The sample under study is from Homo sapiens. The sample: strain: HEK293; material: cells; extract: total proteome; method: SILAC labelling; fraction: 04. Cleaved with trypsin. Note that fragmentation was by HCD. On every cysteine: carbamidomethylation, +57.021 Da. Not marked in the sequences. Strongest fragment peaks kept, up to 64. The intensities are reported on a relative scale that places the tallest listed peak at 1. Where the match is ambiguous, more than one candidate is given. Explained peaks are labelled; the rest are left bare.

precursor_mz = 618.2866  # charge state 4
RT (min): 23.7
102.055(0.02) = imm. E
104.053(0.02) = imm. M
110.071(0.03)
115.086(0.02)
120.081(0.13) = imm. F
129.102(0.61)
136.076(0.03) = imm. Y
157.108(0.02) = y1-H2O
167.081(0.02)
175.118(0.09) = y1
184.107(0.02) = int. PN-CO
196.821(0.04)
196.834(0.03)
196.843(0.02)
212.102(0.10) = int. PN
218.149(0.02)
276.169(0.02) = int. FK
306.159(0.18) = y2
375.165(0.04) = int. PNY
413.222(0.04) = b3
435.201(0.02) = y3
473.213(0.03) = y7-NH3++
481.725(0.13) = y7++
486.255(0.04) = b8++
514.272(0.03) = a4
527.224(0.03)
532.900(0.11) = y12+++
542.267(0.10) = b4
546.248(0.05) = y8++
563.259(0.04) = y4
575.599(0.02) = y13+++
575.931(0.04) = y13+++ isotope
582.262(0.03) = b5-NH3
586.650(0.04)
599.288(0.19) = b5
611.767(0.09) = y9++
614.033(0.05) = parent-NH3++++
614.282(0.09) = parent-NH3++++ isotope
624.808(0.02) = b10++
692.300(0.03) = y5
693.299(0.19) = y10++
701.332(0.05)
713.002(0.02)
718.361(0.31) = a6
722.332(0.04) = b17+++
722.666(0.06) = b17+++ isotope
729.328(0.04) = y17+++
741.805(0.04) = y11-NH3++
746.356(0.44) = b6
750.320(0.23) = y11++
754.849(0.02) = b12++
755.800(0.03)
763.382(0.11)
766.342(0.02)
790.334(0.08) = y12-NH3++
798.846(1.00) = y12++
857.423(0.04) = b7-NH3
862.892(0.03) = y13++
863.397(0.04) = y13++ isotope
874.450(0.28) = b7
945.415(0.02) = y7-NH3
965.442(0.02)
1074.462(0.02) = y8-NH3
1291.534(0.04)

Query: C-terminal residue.
Arginine [R].

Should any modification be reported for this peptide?
No reportable modification.

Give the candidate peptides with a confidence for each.
RQQEGFKPNYMENREQEMR - 0.99

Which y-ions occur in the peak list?
y1, y2, y3, y4, y5, y7, y8, y9, y10, y11, y12, y13 and y17.

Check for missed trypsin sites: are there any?
2, after R1 and R14.

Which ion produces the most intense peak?
Ion: y12++. m/z: 798.846. Corresponds to the last 12 residues (PNYMENREQEMR), charge 2+.